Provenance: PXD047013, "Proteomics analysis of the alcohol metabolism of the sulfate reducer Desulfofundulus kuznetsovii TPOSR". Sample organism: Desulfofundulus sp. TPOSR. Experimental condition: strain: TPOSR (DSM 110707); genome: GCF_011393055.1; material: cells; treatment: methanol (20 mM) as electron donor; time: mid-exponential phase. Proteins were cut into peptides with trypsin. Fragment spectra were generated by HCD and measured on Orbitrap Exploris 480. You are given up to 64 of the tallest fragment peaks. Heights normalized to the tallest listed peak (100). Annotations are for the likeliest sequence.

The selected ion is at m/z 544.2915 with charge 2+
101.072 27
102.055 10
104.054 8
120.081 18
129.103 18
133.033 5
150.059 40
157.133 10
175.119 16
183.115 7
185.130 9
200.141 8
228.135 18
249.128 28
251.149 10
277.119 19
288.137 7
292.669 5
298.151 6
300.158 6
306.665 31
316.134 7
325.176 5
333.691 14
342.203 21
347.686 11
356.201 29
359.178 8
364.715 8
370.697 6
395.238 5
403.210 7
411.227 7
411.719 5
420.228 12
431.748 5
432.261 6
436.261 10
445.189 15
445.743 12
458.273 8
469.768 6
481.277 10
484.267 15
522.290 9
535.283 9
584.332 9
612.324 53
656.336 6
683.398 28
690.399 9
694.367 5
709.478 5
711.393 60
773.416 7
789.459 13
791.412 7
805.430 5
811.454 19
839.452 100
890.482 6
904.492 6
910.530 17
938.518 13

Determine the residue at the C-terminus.
M, that is, methionine.

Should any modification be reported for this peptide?
No modifications to list.

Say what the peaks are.
- 101.072: imm(Q)
- 104.054: imm(M)
- 150.059: y1
- 200.141: int(QV-28)
- 228.135: int(QV)
- 249.128: y2
- 298.151: b5-17^2
- 306.665: b5^2
- 347.686: b6-17^2
- 359.178: y3-18
- 411.227: b7-18^2
- 411.719: b7-17^2
- 420.228: b7^2
- 469.768: b8^2
- 484.267: b4
- 535.283: parent-18^2
- 584.332: a5
- 612.324: b5
- 683.398: a6
- 694.367: b6-17
- 711.393: b6
- 811.454: a7
- 839.452: b7
- 910.530: a8
- 938.518: b8

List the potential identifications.
1) ARQQQVQVM (firm, 99%)

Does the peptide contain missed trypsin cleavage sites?
The peptide has 1, after R2.